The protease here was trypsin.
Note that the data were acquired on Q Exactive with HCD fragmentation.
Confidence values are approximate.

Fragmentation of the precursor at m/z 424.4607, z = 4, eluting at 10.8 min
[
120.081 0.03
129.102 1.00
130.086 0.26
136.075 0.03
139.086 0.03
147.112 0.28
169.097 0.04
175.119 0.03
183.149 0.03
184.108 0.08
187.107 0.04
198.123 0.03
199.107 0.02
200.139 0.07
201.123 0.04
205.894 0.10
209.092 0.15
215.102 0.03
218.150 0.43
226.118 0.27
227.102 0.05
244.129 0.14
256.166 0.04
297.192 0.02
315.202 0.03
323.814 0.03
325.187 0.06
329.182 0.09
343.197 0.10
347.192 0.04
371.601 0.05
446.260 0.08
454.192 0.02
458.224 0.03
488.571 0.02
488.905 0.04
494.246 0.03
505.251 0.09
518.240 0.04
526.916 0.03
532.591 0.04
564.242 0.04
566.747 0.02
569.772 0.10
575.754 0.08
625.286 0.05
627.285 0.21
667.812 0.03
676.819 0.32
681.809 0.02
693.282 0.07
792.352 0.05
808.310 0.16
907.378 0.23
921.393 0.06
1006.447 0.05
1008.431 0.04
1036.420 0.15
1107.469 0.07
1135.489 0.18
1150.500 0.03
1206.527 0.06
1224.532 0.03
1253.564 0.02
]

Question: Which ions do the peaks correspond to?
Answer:
ion	m/z
y1 +K	147.11
y2 +A	218.15
y3 +E	347.19
y4 +V	446.26
y8 2+	505.25
y9 2+ +E	569.77
y10 +D	1253.56
y10 2+	627.29
y11 2+ +V	676.82
y12 3+ +K	494.25
y13 3+ +D	532.59
b2 +VD	215.10
b3 +K	343.20
b10 2+	625.29
y1-H2O	129.10
y1-NH3	130.09
y2-H2O	200.14
y2-NH3	201.12
y3-H2O	329.18
y11-H2O 2+	667.81
b3-H2O	325.19
a2	187.11
a3	315.20
int. DKVD	458.22
int. ERYD	564.24
imm Y	136.08

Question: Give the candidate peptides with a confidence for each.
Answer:
  VDKVDEERYDVEAK (very strong, 99%)